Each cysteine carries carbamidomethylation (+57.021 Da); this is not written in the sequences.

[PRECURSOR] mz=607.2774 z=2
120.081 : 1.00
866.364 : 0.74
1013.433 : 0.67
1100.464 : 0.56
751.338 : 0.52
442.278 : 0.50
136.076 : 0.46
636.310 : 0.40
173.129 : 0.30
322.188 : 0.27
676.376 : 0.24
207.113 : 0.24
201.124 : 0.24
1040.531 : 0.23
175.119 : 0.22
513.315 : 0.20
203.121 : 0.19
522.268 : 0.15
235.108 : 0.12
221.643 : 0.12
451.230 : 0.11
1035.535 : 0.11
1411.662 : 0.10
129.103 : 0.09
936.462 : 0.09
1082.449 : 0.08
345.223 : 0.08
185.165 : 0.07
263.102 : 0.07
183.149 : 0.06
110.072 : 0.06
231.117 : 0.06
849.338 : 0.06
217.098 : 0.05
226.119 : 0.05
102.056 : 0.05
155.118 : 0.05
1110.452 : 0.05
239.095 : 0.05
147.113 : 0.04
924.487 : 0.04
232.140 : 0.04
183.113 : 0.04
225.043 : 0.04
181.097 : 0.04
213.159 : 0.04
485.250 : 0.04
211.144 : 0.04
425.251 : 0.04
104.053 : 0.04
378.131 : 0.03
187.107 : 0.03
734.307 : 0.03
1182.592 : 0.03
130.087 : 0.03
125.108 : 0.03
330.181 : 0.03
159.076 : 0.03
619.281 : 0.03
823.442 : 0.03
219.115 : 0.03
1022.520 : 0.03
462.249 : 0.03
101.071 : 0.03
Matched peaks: 120.081: imm. F, 866.364: y7, 1013.433: y8, 1100.464: y9, 751.338: y6, 636.310: y5, 173.129: a2, 322.188: y2, 207.113: internal-SF-CO, 201.124: b2, 175.119: y1, 522.268: y4, 235.108: internal-SF, 451.230: y3, 1082.449: y9-H2O, 263.102: internal-FD, 849.338: y7-NH3, 217.098: internal-SF-H2O, 102.056: imm. E, 183.113: b2-H2O, 378.131: internal-FDD, 734.307: y6-NH3, 330.181: b3-H2O, 619.281: y5-NH3
Interpretation: LSFDDNAEFR (confident)
Molecular formula: C53H76N14O19
Precursor mass error: -0.7 ppm
Intensity explained: 63%
Bonds covered: 9 of 9
Taxon: Trypanosoma brucei
Precursor neutral mass: 1212.540 Da

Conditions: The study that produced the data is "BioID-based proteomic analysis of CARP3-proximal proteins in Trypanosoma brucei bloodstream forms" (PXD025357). Sample organism: Trypanosoma brucei. Conditions of this sample: material: cells; time: bloodstream form. Proteins were digested with trypsin. Instrument = Q Exactive. Note that fragments of known charge are reported as if singly charged.